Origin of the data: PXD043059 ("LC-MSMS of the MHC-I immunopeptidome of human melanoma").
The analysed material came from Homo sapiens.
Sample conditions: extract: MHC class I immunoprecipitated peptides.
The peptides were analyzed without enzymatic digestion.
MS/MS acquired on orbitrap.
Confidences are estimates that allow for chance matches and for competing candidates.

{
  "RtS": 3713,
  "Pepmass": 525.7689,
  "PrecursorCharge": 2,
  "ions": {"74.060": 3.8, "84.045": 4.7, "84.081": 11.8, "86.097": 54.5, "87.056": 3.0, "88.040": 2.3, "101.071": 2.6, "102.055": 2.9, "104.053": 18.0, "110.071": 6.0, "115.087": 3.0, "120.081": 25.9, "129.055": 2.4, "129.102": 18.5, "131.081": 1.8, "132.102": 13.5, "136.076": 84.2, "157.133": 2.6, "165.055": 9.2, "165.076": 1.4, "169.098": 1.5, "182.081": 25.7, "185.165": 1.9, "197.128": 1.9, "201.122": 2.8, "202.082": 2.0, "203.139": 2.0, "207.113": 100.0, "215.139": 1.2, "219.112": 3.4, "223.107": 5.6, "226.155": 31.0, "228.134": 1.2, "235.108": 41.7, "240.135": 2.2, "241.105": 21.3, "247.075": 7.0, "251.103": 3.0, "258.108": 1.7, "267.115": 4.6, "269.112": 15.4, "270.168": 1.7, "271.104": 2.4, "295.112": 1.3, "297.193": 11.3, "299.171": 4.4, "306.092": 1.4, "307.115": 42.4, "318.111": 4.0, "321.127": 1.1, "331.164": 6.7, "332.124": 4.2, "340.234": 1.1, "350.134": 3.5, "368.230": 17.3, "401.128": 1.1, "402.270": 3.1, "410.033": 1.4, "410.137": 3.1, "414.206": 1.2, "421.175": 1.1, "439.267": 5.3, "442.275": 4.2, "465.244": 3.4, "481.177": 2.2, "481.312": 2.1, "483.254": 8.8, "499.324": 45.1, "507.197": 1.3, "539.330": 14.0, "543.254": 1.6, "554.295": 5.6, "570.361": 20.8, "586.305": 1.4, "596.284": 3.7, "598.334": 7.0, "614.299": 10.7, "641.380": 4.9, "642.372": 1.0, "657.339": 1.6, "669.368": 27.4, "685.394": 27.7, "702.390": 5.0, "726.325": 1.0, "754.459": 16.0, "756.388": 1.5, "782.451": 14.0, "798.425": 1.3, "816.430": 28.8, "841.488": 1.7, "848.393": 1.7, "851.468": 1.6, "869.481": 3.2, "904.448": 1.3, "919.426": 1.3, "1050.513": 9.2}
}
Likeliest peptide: AYMDAPKAAL (99%)
PTMs: none; Formula: C47H75N11O14S; Theoretical neutral mass: 1049.5216 Da; Error: +1.6 ppm; Cleavages seen: 7 of 9; Protein's organism: Homo sapiens; Neutral mass: 1049.523 Da; Residues whose order the peaks leave open: A1-Y2, K7-A8
Ion assignments:
imm K-NH3: 84.081
imm L/I: 86.097
imm D: 88.040
imm M: 104.053
y1: 132.102
imm Y: 136.076
int(AP): 169.098
y2: 203.139
a2: 207.113
int(PK): 226.155
b2: 235.108
int(MD): 247.075
int(YM-CO): 267.115
int(YM): 295.112
int(APK): 297.193
int(MDA): 318.111
int(APKA): 368.230
y4: 402.270
int(YMD): 410.137
b4: 481.177
y5: 499.324
y6: 570.361
y7: 685.394
y8-H2O: 798.425
y8: 816.430
b8: 848.393
b9: 919.426
Likely co-fragmented peptide: FSDYPPLGR [z=2] - b3 350.134, y4 442.275, y5 539.330, y6 702.390, y8 904.448